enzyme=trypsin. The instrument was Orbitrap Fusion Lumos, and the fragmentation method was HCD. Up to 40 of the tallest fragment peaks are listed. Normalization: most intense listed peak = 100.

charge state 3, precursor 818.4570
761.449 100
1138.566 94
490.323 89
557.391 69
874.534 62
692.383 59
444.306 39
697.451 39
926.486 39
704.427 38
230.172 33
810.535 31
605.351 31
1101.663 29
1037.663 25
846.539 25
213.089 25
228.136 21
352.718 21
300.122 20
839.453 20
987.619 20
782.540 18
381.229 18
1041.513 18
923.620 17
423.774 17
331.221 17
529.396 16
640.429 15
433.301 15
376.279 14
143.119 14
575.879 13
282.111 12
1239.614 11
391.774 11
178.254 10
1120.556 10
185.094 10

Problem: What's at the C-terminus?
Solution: Lysine (K)

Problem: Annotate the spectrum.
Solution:
- int PD-CO, 185.094
- int PD, 213.089
- int LN, 228.136
- tag ion, 230.172
- int PDS-H2O, 282.111
- int PDS, 300.122
- b1, 331.221
- y1, 376.279
- y2, 433.301
- b2, 444.306
- y3, 490.323
- a3, 529.396
- b3, 557.391
- y4, 605.351
- b4-CH4SO, 640.429
- y5, 692.383
- b5-CH4SO, 697.451
- b4, 704.427
- b5, 761.449
- b6-CH4SO, 810.535
- y6, 839.453
- a6, 846.539
- b6, 874.534
- b7-CH4SO, 923.620
- y7, 926.486
- b7, 987.619
- b8-CH4SO, 1037.663
- y8, 1041.513
- b8, 1101.663
- y9-H2O, 1120.556
- y9, 1138.566
- y10, 1239.614

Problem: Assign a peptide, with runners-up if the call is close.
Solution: [TMT6plex]-TLIM[Oxidation]GILNLTPDSFSDGGK[TMT6plex] [near certain, 99%]

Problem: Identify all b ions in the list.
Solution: b1, b2, b3, b4, b5, b6, b7 and b8.

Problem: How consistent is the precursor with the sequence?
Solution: Taking 818.4502 as the calculated m/z, the error equals +8.3 ppm.

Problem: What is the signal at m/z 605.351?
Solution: m/z 605.351 is labelled y4, which refers to the last 4 residues (DGGK), charge 1+.